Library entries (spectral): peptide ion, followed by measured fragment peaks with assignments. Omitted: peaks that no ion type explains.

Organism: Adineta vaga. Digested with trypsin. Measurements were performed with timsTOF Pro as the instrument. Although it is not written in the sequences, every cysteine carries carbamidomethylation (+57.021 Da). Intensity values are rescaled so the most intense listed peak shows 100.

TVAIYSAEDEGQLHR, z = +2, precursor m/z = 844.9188
-----
(272.160,9) (b(3))
(312.177,2) (y(2))
(357.251,2) (a(4))
(385.246,7) (b(4))
(425.263,2) (y(3))
(435.223,2) (int(AIYS))
(520.316,2) (a(5))
(530.298,2) (b(5)-H2O)
(548.308,3) (b(5))
(553.324,1) (y(4))
(610.343,6) (y(5))
(617.329,2) (b(6)-H2O)
(635.338,1) (b(6))
(688.367,2) (b(7)-H2O)
(706.377,1) (b(7))
(739.385,6) (y(6))
(817.410,1) (b(8)-H2O)
(835.913,3) (parent-H2O²⁺)
(836.410,4) (parent-NH3²⁺)
(854.413,8) (y(7))
(950.447,2) (b(9))
(983.454,8) (y(8))
(1054.490,10) (y(9))
(1141.525,20) (y(10))
(1286.578,1) (y(11)-H2O)
(1287.579,1) (y(11)-H2O 13C)
(1304.587,24) (y(11))
(1417.675,13) (y(12))
(1470.692,2) (y(13)-H2O)
(1488.710,20) (y(13))
(1587.776,2) (y(14))
(1688.828,100) (parent)
-----
Match confidence: 99%